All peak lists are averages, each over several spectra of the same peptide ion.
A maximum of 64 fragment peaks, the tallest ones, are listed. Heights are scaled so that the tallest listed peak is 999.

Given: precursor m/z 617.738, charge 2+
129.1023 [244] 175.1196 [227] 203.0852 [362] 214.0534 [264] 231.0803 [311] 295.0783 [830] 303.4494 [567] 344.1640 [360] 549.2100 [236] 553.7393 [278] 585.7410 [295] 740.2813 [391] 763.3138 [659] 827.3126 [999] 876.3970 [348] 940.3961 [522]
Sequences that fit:
1) M(ox)M(ox)ISGSM(ox)C(cam)NR (confidence 90%)
Mods: oxidation on M1, oxidation on M2, oxidation on M7 and carbamidomethylation on C8
Calculated monoisotopic mass: 1233.4610 Da
Bonds covered: 4 of 9
From protein: Heat shock protein HslJ (hslJ, P52644)
Organism: Escherichia coli
Fragment assignments: 175.12 is y1, 740.28 is y6, 827.31 is y7, 940.40 is y8, 295.08 is b2, 763.31 is y7-CH4SO, 876.40 is y8-CH4SO, 231.08 is b2-CH4SO, 344.16 is b3-CH4SO, 585.74 is p-CH4SO^2

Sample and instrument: The biological source of the sample is Escherichia coli. Fragmentation = HCD.